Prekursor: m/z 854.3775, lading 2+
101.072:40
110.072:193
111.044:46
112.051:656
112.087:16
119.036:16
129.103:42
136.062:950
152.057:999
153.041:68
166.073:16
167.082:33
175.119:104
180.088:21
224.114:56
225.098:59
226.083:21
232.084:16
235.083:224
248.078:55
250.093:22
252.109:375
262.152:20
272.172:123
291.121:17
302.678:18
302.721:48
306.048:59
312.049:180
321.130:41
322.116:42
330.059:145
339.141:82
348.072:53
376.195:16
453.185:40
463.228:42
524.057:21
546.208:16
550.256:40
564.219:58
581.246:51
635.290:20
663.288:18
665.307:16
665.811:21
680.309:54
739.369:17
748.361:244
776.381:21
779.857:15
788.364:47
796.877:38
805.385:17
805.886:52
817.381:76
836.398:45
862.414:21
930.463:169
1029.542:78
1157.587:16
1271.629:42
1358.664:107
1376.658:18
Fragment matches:
175.119 → y1
262.152 → y2
376.195 → y3
463.228 → y4
550.256 → y5
748.361 → y7
252.109 → b2
339.141 → b3
453.185 → b4
581.246 → b5
680.309 → b6
817.381 → y8-H3PO4
930.463 → y9-H3PO4
1029.542 → y10-H3PO4
1157.587 → y11-H3PO4
1271.629 → y12-H3PO4
1358.664 → y13-H3PO4
235.083 → b2-NH3
321.130 → b3-H2O
322.116 → b3-NH3
564.219 → b5-NH3
663.288 → b6-NH3
776.381 → b7-NH3
862.414 → b8-H3PO4
224.114 → a2
805.385 → p-H3PO4++
101.072 → imm(Q)
110.072 → imm(H)
112.087 → imm(R-NH3)
Hits:
- NHSNQVLS(+79.97)PTSSNSR	99%
Elemental formula: C64H107N24O29P; Calculated monoisotopic mass: 1706.7373 Da; Intensity explained: 37%; Bond coverage: 11 of 14; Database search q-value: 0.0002; Protein: Borealin N-terminal domain-containing protein (NCU02983, Q1K945); Residues: 222-236; Protein's organism: Neurospora crassa; Stretches of unproven order: N1-H2, L7-S8, P9-T10

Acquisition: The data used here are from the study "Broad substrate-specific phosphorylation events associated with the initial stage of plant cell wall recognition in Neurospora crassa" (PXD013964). The sample under study is from Neurospora crassa. Sample details: strain: FGSC 2489; genotype: wild type; medium: Vogel's salts, pre-grown on 2% sucrose; treatment: glucomannodextrins; dose: 2 mM; time: 2 minute; extract: IMAC phosphopeptide enrichment. Digested with trypsin. These spectra were measured on Q Exactive.